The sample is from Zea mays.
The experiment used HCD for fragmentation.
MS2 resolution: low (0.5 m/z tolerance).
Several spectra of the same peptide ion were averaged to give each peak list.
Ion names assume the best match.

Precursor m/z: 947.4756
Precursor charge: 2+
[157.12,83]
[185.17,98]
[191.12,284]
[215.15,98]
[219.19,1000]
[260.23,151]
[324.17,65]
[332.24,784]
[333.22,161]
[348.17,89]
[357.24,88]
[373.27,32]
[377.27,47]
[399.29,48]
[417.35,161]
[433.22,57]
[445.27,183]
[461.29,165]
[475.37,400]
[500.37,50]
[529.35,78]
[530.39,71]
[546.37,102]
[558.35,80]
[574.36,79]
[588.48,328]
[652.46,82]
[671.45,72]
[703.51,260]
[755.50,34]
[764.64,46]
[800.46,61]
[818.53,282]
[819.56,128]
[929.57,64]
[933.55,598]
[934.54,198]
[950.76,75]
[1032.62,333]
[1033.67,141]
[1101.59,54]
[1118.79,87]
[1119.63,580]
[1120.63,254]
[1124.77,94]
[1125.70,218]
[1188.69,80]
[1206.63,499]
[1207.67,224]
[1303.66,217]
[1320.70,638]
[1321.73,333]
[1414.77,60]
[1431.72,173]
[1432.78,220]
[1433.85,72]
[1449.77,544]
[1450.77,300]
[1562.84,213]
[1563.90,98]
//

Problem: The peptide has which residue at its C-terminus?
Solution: Lysine (K)

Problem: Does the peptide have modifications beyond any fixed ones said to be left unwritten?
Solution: Modifications to report: none.

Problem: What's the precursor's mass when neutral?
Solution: The value is 1892.937 Da, the product of (m/z − 1.00728) and 2.

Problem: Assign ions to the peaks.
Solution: 260.23 y2; 475.37 y4; 588.48 y5; 703.51 y6; 818.53 y7; 933.55 y8; 1032.62 y9; 1119.63 y10; 1206.63 y11; 1320.70 y12; 1449.77 y13; 1562.84 y14; 219.19 b2; 332.24 b3; 445.27 b4; 574.36 b5; 800.46 y7-H2O; 1101.59 y10-H2O; 1188.69 y11-H2O; 1303.66 y12-NH3; 1431.72 y13-H2O; 1432.78 y13-NH3; 671.45 b6-NH3; 191.12 a2; 417.35 a4; 546.37 a5; 819.56 y7 M+1; 934.54 y8 M+1; 1033.67 y9 M+1; 1120.63 y10 M+1; 1207.67 y11 M+1; 1321.73 y12 M+1; 1433.85 y13-NH3 M+1; 1450.77 y13 M+1; 1563.90 y14 M+1

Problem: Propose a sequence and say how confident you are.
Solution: FALLENSSVDDDLSQLK
Chance of being right: 99%

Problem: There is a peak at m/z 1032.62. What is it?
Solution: The peak at m/z 1032.62 is y9: the last 9 residues (VDDDLSQLK), charge 1+.